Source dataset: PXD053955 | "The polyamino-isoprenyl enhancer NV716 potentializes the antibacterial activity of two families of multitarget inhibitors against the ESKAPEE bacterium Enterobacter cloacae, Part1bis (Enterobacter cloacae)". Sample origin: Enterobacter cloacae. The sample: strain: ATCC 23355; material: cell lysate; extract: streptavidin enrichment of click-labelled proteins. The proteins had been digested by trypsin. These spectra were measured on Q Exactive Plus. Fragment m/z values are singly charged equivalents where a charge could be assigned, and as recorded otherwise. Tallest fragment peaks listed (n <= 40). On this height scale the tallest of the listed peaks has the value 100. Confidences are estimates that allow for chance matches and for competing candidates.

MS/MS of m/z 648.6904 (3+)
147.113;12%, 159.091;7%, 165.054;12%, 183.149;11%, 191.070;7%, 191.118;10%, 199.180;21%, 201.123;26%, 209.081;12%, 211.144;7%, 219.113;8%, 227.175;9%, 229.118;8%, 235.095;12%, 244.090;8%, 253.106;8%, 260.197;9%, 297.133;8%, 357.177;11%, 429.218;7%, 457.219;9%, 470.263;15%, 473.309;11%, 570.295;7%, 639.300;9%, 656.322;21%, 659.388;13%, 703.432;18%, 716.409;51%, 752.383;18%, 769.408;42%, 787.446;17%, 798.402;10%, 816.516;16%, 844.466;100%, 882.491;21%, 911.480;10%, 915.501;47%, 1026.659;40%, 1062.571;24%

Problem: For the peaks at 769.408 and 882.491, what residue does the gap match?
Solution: A gap of 113.083 fits leucine or isoleucine (L/I), residue mass 113.084.

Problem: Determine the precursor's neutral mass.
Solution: 1943.049 Da, which is the difference m/z − 1.00728 multiplied by 3.

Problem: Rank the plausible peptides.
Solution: IINELEGIFAGAGWNVIK
Chance of being right: 0.99

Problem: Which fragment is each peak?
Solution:
844.466,y8
716.409,y6
915.501,y9
769.408,b7
1062.571,y10
882.491,b8
199.180,a2
752.383,b7-NH3
787.446,y7
470.263,b4
659.388,y5
147.113,y1
357.177,internal INE
473.309,y4
191.118,internal FA-CO
227.175,b2
457.219,internal GWNV
260.197,y2
244.090,internal NE
219.113,internal FA
159.091,imm W